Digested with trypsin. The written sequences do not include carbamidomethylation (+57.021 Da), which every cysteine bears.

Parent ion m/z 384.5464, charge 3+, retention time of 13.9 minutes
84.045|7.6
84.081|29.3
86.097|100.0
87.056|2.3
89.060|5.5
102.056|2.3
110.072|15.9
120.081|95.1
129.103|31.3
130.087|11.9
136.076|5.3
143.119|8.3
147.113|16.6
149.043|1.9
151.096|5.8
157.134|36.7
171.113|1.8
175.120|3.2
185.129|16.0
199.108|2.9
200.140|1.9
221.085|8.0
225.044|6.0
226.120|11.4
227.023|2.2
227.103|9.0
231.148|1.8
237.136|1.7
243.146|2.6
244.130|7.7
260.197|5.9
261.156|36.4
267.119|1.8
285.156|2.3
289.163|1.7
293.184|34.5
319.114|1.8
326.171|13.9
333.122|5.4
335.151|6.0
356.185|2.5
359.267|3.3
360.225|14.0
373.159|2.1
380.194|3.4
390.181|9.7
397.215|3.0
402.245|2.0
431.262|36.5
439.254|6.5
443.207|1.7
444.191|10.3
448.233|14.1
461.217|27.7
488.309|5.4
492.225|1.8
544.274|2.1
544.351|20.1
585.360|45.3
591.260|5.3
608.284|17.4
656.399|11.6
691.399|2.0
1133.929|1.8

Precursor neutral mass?
It comes to 1150.617 Da, via (m/z − 1.00728) × 3.

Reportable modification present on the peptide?
Yes. To be listed: oxidation on M2.

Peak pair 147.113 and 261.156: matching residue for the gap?
For a gap of 114.043, the match is asparagine (N), with residue mass 114.043.

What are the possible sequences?
KM[Oxidation]NAFLAVNK - near certain, 99%

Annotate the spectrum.
84.081 K-NH3 immonium
86.097 L/I immonium
87.056 N immonium
120.081 F immonium
129.103 y1-H2O+
130.087 y1-NH3+
143.119 internal AV-CO
147.113 y1+
157.134 internal LA-CO
171.113 internal AV
185.129 internal LA
243.146 y2-H2O+
244.130 y2-NH3+
261.156 y2+
285.156 internal AVN
333.122 internal M[Oxidation]NA
360.225 y3+
390.181 b3+
431.262 y4+
443.207 b4-H2O+
444.191 b4-NH3+
461.217 b4+
544.351 y5+
591.260 b5-NH3+
608.284 b5+